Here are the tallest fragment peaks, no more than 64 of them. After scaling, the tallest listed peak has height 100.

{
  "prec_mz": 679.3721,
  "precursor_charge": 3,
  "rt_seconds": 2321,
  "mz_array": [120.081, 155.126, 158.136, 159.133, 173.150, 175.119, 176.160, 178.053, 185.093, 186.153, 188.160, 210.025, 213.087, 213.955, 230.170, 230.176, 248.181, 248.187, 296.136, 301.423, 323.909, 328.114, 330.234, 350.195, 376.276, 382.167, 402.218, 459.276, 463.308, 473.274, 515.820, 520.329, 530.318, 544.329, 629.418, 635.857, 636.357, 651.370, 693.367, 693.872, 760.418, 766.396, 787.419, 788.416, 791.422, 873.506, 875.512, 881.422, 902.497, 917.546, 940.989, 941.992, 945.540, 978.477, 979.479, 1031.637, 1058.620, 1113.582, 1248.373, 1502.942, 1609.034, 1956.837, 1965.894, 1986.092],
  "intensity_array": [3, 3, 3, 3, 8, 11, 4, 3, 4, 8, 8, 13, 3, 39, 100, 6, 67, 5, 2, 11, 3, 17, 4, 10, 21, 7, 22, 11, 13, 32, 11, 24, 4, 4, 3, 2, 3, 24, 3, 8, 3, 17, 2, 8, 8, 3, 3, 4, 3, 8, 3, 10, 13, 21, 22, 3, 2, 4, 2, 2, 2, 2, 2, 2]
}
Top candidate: [TMT6plex]-GDK[TMT6plex]GEIPDDMGSK[TMT6plex] [very high]
PTMs: a TMT 6/10/11-plex tag on the N-terminus, a TMT 6/10/11-plex tag on K3 and a TMT 6/10/11-plex tag on K13 | Formula: C78[13C]12H149N18[15N]3O29S | Calculated mass: 2035.0864 Da | Precursor error: +3.9 ppm | Share of listed intensity explained: 52% | Bond coverage: 9 of 12 | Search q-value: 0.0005 | Neutral mass: 2035.094 Da | Residues the ladder does not order: G1-D2, K3-E5
Fragment annotation:
y1	376.276
y2	463.308
y3	520.329
y4	651.370
y5	766.396
y6	881.422
y7	978.477
b2	402.218
b5	945.540
b5(2+)	473.274
b6	1058.620
b8(2+)	635.857
b9(2+)	693.367
a5	917.546
int PDD	328.114
int K[TMT6plex]GE	544.329
whole tag	230.170
b8(2+) 13C	636.357
y7 13C	979.479

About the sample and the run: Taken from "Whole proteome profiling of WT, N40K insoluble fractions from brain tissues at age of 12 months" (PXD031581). The sample was prepared from Mus musculus. Conditions of this sample: run type: fraction series; material: hippocampus; time: 12 months of age; extract: RIPA-insoluble fraction (8 M urea, 2% SDS); tmt mix: wild type and N40K transgenic; fraction: 33. The proteins underwent trypsin digestion. The spectra come from Q Exactive HF, and fragmentation was by HCD.